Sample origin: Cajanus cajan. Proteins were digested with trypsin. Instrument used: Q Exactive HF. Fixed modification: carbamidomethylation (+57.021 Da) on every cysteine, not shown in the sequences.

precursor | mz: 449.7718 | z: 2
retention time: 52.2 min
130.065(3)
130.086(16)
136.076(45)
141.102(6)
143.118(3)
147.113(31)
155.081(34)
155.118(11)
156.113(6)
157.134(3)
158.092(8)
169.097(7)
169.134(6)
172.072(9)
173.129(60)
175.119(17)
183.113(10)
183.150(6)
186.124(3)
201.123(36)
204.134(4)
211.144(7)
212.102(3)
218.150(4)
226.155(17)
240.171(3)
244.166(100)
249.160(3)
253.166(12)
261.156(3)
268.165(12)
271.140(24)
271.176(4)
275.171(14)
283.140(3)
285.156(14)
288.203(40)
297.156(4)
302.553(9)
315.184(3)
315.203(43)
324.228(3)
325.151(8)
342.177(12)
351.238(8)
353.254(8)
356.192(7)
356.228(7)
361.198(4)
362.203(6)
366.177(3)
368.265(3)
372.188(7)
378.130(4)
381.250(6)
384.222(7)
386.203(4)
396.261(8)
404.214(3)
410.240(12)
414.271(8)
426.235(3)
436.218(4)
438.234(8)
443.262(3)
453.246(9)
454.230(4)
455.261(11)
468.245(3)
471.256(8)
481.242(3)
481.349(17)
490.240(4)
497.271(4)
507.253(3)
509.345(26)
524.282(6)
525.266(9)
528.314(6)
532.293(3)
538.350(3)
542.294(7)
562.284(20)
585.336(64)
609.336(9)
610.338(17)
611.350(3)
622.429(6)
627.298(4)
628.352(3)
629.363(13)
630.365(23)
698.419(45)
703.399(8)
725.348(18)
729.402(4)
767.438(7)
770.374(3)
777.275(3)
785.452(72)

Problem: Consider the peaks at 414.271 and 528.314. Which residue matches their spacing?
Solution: Gap of 114.043 observed, consistent with residue mass 114.043 for asparagine (N).

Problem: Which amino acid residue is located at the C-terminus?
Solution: Lysine, written K.

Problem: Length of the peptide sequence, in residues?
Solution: It contains 9 residues.

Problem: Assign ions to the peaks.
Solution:
y1 +K: 147.113
y2 +P: 244.166
y3 +A: 315.203
y4 +V: 414.271
y5 +N: 528.314
y6 +G: 585.336
y7 +L: 698.419
y8 +S: 785.452
b2 +LS: 201.123
y1-NH3: 130.086
y2-H2O: 226.155
y8-H2O: 767.438
y8-H2O^2: 384.222
b2-H2O: 183.113
b5-NH3: 468.245
a2: 173.129
int. AP-CO: 141.102
int. AP: 169.097
int. GN: 172.072
int. VAP: 268.165
int. GNV: 271.140
int. LGN: 285.156
int. GNVA: 342.177
int. SLGN: 372.188

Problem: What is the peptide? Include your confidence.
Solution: {"LSLGNVAPK": 0.99}
Likely interfering peptide: KGPLIIYGTEGAK (3+, m/z 449.59): b2 186.124, y2 218.150, y3 275.171, b4 396.261, y4 404.214, b5 509.345, y6 562.284, b6 622.429, y7 725.348